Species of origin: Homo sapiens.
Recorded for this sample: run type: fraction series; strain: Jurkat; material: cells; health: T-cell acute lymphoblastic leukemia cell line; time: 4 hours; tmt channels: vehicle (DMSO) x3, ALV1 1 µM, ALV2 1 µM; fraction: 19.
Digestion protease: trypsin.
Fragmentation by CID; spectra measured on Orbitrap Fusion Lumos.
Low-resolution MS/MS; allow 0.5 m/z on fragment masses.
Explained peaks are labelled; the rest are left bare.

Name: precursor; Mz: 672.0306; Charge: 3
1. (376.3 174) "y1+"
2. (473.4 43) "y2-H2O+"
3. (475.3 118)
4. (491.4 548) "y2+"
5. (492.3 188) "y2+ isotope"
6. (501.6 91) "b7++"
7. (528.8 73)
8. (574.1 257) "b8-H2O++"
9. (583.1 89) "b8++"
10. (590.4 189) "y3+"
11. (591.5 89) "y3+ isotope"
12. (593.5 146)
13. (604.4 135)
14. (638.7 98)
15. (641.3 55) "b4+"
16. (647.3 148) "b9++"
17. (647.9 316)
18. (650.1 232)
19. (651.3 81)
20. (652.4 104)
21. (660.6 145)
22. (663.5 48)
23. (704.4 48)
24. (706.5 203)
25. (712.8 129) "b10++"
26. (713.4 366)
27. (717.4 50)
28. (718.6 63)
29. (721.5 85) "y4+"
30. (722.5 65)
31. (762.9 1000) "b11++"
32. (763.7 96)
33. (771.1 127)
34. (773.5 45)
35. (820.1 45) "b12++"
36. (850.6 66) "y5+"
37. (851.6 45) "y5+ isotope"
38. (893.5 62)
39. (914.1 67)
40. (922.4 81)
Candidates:
1. (tmt)-VQLAMQTYEMVDK(tmt) [0.99]
Modifications: a TMT 6/10/11-plex tag on the N-terminus and a TMT 6/10/11-plex tag on K13 | Elemental formula: C83[13C]8H150N18[15N]2O26S2 | Precursor mass error: +0.9 ppm | Intensity explained: 54% | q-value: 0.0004 | Observed mass: 2013.070 Da